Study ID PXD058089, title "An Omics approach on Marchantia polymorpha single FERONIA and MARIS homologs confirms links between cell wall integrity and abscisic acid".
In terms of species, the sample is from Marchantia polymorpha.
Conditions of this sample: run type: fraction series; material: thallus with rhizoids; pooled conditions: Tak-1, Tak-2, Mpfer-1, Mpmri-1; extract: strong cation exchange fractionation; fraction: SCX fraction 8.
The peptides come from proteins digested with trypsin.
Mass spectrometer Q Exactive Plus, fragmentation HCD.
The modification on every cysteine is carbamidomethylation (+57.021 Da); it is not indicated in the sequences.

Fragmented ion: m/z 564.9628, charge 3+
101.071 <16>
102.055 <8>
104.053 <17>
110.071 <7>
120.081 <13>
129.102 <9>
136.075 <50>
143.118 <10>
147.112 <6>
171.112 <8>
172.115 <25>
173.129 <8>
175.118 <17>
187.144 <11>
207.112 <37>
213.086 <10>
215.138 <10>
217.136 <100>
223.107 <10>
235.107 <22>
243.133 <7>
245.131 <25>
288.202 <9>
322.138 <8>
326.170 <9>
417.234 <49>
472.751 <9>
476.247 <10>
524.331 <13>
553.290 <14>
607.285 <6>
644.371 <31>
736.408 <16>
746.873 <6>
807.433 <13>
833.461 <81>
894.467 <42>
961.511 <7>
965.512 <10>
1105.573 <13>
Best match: MIETLGSQPPDHVLR [near certain]
Cleavages seen: 8 of 14
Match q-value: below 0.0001
Source protein: Protein kinase domain-containing protein (AXG93_3988s1060, A0A176VLZ4)
Protein positions: 360-374
Observed mass: 1691.867 Da
Interpreted peaks: 217.136 -> a2 | 833.461 -> y7 | 417.234 -> y7 2+ | 245.131 -> b2 | 175.118 -> y1 | 104.053 -> immonium M | 101.071 -> immonium Q | 736.408 -> y6 | 553.290 -> y10 2+ | 524.331 -> y4 | 1105.573 -> y10 | 187.144 -> int. TL-CO | 215.138 -> int. TL | 213.086 -> int. PD | 143.118 -> int. LG-CO | 472.751 -> y8-NH3 2+ | 288.202 -> y2 | 171.112 -> int. LG | 102.055 -> immonium E | 110.071 -> immonium H | 961.511 -> y8 | 243.133 -> int. IE